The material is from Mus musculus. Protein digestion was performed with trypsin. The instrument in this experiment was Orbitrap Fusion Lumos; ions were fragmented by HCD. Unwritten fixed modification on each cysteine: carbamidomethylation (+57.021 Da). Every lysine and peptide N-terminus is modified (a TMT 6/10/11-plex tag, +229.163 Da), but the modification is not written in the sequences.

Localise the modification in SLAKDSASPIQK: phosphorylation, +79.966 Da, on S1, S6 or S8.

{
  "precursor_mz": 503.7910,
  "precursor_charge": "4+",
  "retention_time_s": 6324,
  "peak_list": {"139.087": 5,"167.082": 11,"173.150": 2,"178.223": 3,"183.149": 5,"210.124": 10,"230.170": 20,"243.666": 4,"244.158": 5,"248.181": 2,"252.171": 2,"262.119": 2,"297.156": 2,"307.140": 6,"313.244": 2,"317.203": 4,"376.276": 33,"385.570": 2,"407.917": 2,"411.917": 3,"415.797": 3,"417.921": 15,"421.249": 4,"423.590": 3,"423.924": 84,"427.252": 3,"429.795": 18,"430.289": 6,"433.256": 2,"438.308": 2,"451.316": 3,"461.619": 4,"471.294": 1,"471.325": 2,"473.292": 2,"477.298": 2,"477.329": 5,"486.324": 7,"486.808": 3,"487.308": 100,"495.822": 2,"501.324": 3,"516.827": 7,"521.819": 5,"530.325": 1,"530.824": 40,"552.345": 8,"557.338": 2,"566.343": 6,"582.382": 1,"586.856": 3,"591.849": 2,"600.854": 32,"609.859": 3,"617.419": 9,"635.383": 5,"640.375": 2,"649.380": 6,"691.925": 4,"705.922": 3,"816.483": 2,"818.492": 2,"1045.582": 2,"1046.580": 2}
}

The location is S8: SLAKDSAS(ph)PIQK. Localization to S8 is in line with b6++ at 530.824 and b7++ at 566.343; localization to S6 is not. b4++ at 429.795, b2 at 430.289 and b6++ at 530.824: consistent with S8, not with S1.

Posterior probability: 0.85
Close rivals: SLAKDS(ph)ASPIQK - 0.15
Fragment assignments, assuming the first: 230.170 whole tag; 244.158 y2-NH3++; 317.203 b1; 376.276 y1; 429.795 b4++; 430.289 b2; 473.292 internal-KD; 486.324 y2-H2O; 487.308 b5++; 501.324 b3; 521.819 b6-H2O++; 530.824 b6++; 557.338 b7-H2O++; 566.343 b7++; 600.854 b8-H3PO4++; 617.419 y3; 649.380 b9-H3PO4++; 705.922 b10-H3PO4++